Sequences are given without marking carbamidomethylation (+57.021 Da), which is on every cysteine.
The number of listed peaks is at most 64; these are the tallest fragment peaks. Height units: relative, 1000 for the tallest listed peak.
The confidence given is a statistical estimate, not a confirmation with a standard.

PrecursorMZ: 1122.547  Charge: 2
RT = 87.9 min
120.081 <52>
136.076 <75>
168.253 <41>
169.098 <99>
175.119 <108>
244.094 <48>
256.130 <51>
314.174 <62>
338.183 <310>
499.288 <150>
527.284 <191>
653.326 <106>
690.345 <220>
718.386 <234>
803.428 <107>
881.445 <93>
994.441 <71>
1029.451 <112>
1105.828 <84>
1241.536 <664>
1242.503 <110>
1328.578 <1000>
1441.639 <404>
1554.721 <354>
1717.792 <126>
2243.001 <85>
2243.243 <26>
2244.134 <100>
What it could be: {"PASTGLYILSPDFNDLSDYR": "firm"}
Mods: none; Molecular formula: C101H150N24O34; Protein: Accessory gland protein Acp36DE (Acp36DE, Q9V3R1); Location: 676-695; Species: Drosophila melanogaster; Precursor neutral mass: 2243.079 Da; Residues the ladder does not order: P1-A2, T4-L6, P11-D12, F13-D15, L16-D18
Assigned peaks: 120.081 -> F immonium; 136.076 -> Y immonium; 169.098 -> b2+; 175.119 -> y1+; 256.130 -> b3+; 338.183 -> y2+; 499.288 -> a6+; 527.284 -> b6+; 653.326 -> y5+; 690.345 -> b7+; 803.428 -> b8+; 1029.451 -> y8+; 1241.536 -> y10+; 1328.578 -> y11+; 1441.639 -> y12+; 1554.721 -> y13+; 1717.792 -> y14+

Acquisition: The material is from Drosophila melanogaster. Proteomic analysis of sperm isolated from seminal vesicles of Drosophila melanogaster males to expand the sperm proteome. Sperm came from 7-day-old virgin and mated males, about 300 males pooled per replicate, with two biological replicates per condition planned. Sperm in LDS buffer with reducing agent, 1D SDS-PAGE, in-gel trypsin digestion; nano C18 EASY-spray column, 120 min acetonitrile gradient; Q Exactive, data-dependent Top 20 MS/MS. Conditions of this sample: strain: w1118; material: sperm from seminal vesicles; time: 7 days old; medium: cornmeal medium. Cleaved with trypsin. Mass spectrometer: Q Exactive.